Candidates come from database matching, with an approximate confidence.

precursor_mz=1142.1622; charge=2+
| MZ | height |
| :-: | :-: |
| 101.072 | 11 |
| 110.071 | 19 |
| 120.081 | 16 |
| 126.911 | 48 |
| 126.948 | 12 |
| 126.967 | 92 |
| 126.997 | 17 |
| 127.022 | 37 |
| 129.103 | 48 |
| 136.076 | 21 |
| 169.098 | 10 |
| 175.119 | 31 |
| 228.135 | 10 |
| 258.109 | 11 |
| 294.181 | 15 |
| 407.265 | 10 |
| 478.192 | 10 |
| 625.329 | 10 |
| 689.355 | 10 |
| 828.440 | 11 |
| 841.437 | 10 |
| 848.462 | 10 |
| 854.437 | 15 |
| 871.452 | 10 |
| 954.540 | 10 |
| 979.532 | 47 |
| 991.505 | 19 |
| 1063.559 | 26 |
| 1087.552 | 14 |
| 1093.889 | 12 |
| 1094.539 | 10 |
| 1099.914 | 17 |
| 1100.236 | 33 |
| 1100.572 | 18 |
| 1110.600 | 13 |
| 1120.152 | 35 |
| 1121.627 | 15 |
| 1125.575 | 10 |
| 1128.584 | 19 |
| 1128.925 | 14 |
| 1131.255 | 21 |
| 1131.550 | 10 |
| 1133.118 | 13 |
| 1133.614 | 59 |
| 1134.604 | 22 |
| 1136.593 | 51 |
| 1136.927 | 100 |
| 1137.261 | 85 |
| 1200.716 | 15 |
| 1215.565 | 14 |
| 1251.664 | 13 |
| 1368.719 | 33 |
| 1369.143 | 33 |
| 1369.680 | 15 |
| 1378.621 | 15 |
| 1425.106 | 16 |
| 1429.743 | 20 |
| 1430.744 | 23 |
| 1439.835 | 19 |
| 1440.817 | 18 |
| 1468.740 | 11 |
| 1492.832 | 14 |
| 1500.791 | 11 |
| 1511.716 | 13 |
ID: FQTPTRLPAAPAYLAGIINLR
Conf.: 90%
Runners-up: none
Modified residues: none; Error: +8.7 ppm; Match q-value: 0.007; Protein: Chemotaxis protein CheW (DVU_2074, Q72AC3); Taxon: Nitratidesulfovibrio vulgaris; Observed mass: 2282.310 Da; Order taken from the database: F1-L7, P8-A10, P11-A12, Y13-G16, I17-L20
Fragment matches: imm. Q = 101.072; imm. F = 120.081; imm. Y = 136.076; y(1) = 175.119; b(16)++ = 828.440; y(11) = 1200.716; b(12) = 1251.664; y(14) = 1439.835

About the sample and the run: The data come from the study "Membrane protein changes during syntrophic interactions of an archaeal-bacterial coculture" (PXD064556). Species listed for the study: Nitratidesulfovibrio vulgaris str. Hildenborough and Methanococcus maripaludis S2. Sample details: material: whole cells; medium: CCMA medium, anaerobic, 37 °C; time: stationary phase. The enzyme used for digestion was trypsin. Spectra were recorded on Orbitrap Exploris 480 using HCD fragmentation.